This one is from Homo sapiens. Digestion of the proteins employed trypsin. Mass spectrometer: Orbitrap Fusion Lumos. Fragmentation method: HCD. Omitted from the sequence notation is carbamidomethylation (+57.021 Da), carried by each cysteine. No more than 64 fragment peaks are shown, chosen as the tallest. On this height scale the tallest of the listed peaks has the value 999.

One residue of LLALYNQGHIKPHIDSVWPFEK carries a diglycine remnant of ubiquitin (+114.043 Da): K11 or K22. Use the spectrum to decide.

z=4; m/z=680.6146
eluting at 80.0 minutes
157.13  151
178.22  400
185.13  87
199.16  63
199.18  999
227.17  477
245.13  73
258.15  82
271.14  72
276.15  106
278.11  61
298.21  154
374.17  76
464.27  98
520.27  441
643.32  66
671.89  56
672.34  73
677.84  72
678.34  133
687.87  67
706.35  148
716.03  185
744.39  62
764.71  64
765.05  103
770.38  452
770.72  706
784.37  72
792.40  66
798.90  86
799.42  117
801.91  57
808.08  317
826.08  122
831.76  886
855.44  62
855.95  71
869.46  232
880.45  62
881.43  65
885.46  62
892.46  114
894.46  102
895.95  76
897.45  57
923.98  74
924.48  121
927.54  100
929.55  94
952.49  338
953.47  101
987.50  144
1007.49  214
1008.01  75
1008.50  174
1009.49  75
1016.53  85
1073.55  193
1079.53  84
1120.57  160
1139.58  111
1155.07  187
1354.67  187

Site: K11. Peptide: LLALYNQGHIK[GG]PHIDSVWPFEK. What is seen for y4 at 520.27, y8 at 1007.49 and y9 at 1120.57 fits K11 and does not fit K22.

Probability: 0.99
Fragment assignments: 157.13 = int(LA-CO), 185.13 = int(LA), 199.18 = a2, 227.17 = b2, 245.13 = int(PF), 258.15 = y2-H2O, 276.15 = y2, 278.11 = int(YN), 298.21 = b3, 374.17 = int(PFE), 520.27 = y4, 677.84 = y11 2+, 706.35 = y5, 716.03 = y17 3+, 770.38 = y18 3+, 770.72 = y18 3+ isotope, 798.90 = y12 2+, 808.08 = y19 3+, 831.76 = y20 3+, 855.44 = y13 2+, 869.46 = y21 3+, 892.46 = y7, 923.98 = y14 2+, 924.48 = y14 2+ isotope, 952.49 = y15 2+, 1007.49 = y8, 1008.01 = y16-NH3 2+, 1016.53 = y16 2+, 1073.55 = y17 2+, 1120.57 = y9, 1155.07 = y18 2+, 1354.67 = y11